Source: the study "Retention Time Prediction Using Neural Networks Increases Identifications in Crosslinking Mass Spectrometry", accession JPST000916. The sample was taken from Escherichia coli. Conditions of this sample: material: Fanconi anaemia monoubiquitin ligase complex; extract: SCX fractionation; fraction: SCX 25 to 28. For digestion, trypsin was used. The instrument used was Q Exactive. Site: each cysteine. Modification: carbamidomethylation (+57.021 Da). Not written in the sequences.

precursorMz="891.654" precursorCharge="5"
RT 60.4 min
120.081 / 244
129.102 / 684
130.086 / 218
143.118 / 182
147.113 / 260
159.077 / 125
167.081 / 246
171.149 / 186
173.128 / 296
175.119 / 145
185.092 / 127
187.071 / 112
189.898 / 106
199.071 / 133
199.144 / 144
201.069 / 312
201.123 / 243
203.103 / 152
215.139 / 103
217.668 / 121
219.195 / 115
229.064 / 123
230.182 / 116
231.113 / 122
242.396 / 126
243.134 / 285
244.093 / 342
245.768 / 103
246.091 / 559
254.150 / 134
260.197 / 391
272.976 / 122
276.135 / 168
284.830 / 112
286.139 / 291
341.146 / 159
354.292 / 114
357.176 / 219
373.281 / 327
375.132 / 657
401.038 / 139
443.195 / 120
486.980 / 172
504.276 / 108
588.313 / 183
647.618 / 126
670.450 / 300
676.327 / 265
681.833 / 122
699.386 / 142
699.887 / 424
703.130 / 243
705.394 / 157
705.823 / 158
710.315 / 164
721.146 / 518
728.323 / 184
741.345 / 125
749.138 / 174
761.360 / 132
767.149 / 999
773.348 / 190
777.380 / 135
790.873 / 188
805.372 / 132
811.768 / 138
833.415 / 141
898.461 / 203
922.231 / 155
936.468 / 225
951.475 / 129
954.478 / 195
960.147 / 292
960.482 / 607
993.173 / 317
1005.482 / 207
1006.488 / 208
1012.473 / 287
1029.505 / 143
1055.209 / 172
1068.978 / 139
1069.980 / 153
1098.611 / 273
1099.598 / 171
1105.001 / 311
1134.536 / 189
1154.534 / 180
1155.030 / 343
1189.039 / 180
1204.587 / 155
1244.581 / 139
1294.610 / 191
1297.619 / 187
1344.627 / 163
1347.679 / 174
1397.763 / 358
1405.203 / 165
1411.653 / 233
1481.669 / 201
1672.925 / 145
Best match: MNELDGIKQFTTVVADSGDIESIRHYHPQDATTNPSLLLK
ID confidence: good
Mods: none
Calculated mass: 4453.2224 Da
Explained intensity: 34%
Bonds covered: 14 of 39
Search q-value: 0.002
From protein: Transaldolase A (talA, P0A869)
Location: 1-40
Residues whose order the peaks leave open: M1-N2, L4-I7, K8-Q9, F10-V13, D16-D19, I20-H27, P28-N34, S36-L37
Fragment assignments:
mz,ion
147.113,y1
260.197,y2
373.281,y3
670.450,y6
1397.763,y13
699.386,y13(2+)
811.768,y21(3+)
936.468,y25(3+)
960.147,y26(3+)
993.173,y27(3+)
246.091,b2
375.132,b3
773.348,b7
1029.505,b9
1294.610,b35(3+)
129.102,y1-18
130.086,y1-17
229.064,b2-17
1012.473,b9-17
286.139,internal-LDG
341.146,internal-PQD
357.176,internal-NEL
120.081,F immonium
960.482,y26(3+)+i